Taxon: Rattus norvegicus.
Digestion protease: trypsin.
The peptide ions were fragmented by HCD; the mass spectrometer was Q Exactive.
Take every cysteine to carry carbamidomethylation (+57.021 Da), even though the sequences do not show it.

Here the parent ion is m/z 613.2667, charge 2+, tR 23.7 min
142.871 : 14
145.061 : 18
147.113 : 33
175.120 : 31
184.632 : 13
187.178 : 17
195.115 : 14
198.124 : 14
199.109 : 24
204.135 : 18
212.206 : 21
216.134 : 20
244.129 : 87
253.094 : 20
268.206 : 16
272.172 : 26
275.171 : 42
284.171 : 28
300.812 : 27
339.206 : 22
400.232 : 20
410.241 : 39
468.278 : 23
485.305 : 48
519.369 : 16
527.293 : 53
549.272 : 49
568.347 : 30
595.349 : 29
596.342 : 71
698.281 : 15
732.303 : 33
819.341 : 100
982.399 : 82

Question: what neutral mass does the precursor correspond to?
The value is 1224.519 Da, the product of (m/z − 1.00728) and 2.

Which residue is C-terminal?
Lysine [K].

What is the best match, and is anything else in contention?
SGVYSSNSCHK
Conf.: high, 99%

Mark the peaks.
y1 = 147.11, y2 = 284.17, y6 = 732.30, y7 = 819.34, y8 = 982.40, b2 = 145.06, b3 = 244.13, a3 = 216.13

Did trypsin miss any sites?
Missed sites: 0.

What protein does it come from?
Pro-cathepsin H (Ctsh, P00786), residues 262 to 272.

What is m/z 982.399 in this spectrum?
m/z 982.399 corresponds to y8, i.e. the last 8 residues (YSSNSCHK), charge 1+.